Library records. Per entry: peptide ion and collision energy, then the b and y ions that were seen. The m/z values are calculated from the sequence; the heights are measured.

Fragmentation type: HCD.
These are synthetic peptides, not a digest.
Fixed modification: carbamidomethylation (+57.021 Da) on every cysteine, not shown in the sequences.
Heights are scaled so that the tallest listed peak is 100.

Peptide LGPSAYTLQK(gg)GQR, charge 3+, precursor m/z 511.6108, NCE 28
1265.660  6 "y10"
1178.628  4 "y9"
1107.591  16 "y8"
944.527  27 "y7"
843.480  21 "y6"
730.395  46 "y5"
710.371  100 "y12^2+"
690.346  7 "b7"
681.860  78 "y11^2+"
633.333  33 "y10^2+"
615.828  1 "b11^2+"
602.337  44 "y4"
589.817  16 "y9^2+"
589.298  2 "b6"
554.299  16 "y8^2+"
472.767  10 "y7^2+"
426.235  2 "b5"
422.243  9 "y6^2+"
365.701  12 "y5^2+"
360.199  51 "y3"
303.178  5 "y2"
301.672  7 "y4^2+"
175.119  9 "y1"
171.113  19 "b2"

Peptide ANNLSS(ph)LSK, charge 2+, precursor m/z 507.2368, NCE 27
942.429  14 "y8"
828.386  83 "y7"
714.343  48 "y6"
601.259  51 "y5"
514.227  20 "y4"
471.718  11 "y8^2+"
413.214  100 "b4"
347.229  10 "y3"
300.130  49 "b3"
234.145  30 "y2"
186.087  83 "b2"
147.113  42 "y1"

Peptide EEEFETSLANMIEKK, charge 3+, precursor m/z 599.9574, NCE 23
1033.571  1 "y9"
834.911  4 "y14^2+"
833.455  4 "y7"
770.390  63 "y13^2+"
705.869  93 "y12^2+"
648.375  1 "y5"
632.334  100 "y11^2+"
567.813  67 "y10^2+"
517.289  19 "y9^2+"
473.773  4 "y8^2+"
417.231  4 "y7^2+"
381.713  1 "y6^2+"
275.208  4 "y2"
259.092  5 "b2"
147.113  1 "y1"

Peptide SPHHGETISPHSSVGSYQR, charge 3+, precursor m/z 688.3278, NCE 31
1204.571  17 "y11"
1117.538  31 "y10"
1020.486  23 "y9"
946.438  12 "b9"
939.946  10 "y17^2+"
883.427  100 "y8"
871.416  65 "y16^2+"
859.406  15 "b8"
802.887  60 "y15^2+"
796.395  42 "y7"
774.376  4 "y14^2+"
746.322  6 "b7"
709.855  10 "y13^2+"
709.363  23 "y6"
659.331  6 "y12^2+"
634.294  4 "b12^2+"
610.294  48 "y5"
602.789  15 "y11^2+"
590.778  15 "b11^2+"
559.273  40 "y10^2+"
510.746  31 "y9^2+"
473.723  10 "b9^2+"
459.210  10 "b4"
430.206  10 "b8^2+"
322.151  27 "b3"
185.092  4 "b2"
175.119  10 "y1"

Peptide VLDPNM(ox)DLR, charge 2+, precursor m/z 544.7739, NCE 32
989.472  9 "y8"
876.388  60 "y7"
761.361  100 "y6"
664.308  15 "y5"
550.265  7 "y4"
438.698  9 "y7^2+"
403.230  5 "y3"
381.184  66 "y6^2+"
328.187  13 "b3"
288.203  39 "y2"
213.160  29 "b2"
175.119  5 "y1"

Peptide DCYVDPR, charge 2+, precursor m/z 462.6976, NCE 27
653.224  1 "b5"
649.330  25 "y5"
538.197  3 "b4"
486.267  7 "y4"
439.128  8 "b3"
387.199  3 "y3"
276.065  27 "b2"
272.172  100 "y2"
175.119  3 "y1"

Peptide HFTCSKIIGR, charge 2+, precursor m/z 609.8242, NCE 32
1081.582  47 "y9"
934.514  100 "y8"
833.466  23 "y7"
761.340  3 "b6"
673.436  10 "y6"
586.404  3 "y5"
541.295  25 "y9^2+"
467.761  6 "y8^2+"
458.309  6 "y4"
417.237  5 "y7^2+"
345.224  5 "y3"
285.135  79 "b2"
232.140  6 "y2"
175.119  23 "y1"

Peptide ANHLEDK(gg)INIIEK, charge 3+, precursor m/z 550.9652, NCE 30
1262.649  2 "b10"
1149.565  2 "b9"
1035.522  3 "b8"
922.438  12 "b7"
733.404  13 "y11^2+"
729.451  45 "y6"
680.300  26 "b6"
664.875  2 "y10^2+"
631.828  8 "b10^2+"
616.366  100 "y5"
575.286  8 "b9^2+"
565.273  17 "b5"
543.811  3 "y8^2+"
518.265  11 "b8^2+"
502.324  22 "y4"
486.298  7 "y7^2+"
461.723  17 "b7^2+"
436.230  16 "b4"
389.239  40 "y3"
365.229  2 "y6^2+"
323.146  23 "b3"
276.155  34 "y2"
186.087  6 "b2"
147.113  31 "y1"

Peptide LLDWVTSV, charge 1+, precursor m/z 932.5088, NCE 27
815.430  24 "b7"
728.398  44 "b6"
627.350  100 "b5"
591.314  7 "y5"
528.282  64 "b4"
405.234  9 "y4"
342.202  63 "b3"
306.166  7 "y3"
227.175  6 "b2"
205.118  7 "y2"

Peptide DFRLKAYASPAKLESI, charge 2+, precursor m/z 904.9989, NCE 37
1348.737  15 "b12"
1220.642  42 "b11"
1078.578  6 "y10"
1052.552  75 "b9"
965.520  41 "b8"
894.483  27 "b7"
847.485  6 "y15^2+"
844.477  6 "y8"
839.452  8 "b15^2+"
795.936  40 "b14^2+"
757.445  14 "y7"
731.420  100 "b6"
674.872  49 "b12^2+"
660.393  29 "y6"
610.825  31 "b11^2+"
589.356  26 "y5"
575.306  20 "b10^2+"
532.288  17 "b4"
526.780  10 "b9^2+"
458.261  7 "y9^2+"
419.204  36 "b3"
263.103  11 "b2"
219.134  22 "y2"
132.102  9 "y1"